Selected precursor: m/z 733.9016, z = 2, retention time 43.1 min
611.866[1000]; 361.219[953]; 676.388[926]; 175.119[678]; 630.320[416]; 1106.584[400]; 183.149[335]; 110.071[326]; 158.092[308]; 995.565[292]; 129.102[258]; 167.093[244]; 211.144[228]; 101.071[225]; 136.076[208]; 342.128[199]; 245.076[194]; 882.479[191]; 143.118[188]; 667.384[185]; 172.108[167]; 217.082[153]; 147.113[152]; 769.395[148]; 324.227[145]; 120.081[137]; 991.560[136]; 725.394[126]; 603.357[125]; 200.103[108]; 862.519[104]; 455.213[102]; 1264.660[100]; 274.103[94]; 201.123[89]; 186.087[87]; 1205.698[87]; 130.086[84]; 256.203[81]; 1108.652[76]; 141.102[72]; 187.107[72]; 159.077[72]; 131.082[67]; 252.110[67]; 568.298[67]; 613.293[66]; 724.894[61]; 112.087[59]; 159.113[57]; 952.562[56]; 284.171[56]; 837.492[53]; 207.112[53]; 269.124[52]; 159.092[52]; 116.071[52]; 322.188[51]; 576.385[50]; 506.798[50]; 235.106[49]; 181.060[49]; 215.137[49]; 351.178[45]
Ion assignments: 175.119 -> y1, 361.219 -> y3, 630.320 -> y6, 506.798 -> y9++, 611.866 -> y11++, 676.388 -> y12++, 245.076 -> b2, 342.128 -> b3, 455.213 -> b4, 568.298 -> b5, 991.560 -> b9, 1106.584 -> b10, 158.092 -> y1-NH3, 613.293 -> y6-NH3, 769.395 -> y7-NH3, 882.479 -> y8-NH3, 995.565 -> y9-NH3, 1108.652 -> y10-NH3, 1205.698 -> y11-NH3, 603.357 -> y11-NH3++, 667.384 -> y12-H2O++, 217.082 -> a2, 724.894 -> prec-H2O++, 725.394 -> prec-NH3++, 159.113 -> internal-SV-CO, 183.149 -> internal-PI-CO, 187.107 -> internal-SV, 211.144 -> internal-PI, 324.227 -> internal-PIL, 112.087 -> imm R-NH3
Interpretation: DEPILLRPGDSVR
Posterior probability: 0.99
Calculated mass: 1465.7889 Da
Mass error: -0.2 ppm
Explained intensity: 69%
Bonds covered: 9 of 12
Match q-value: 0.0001
Species: Escherichia coli
Order not fixed by the main ion series: L6-R7, P8-G9, S11-V12

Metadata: Taxon: Escherichia coli. The proteins had been digested by trypsin. These are HCD spectra acquired on Q Exactive.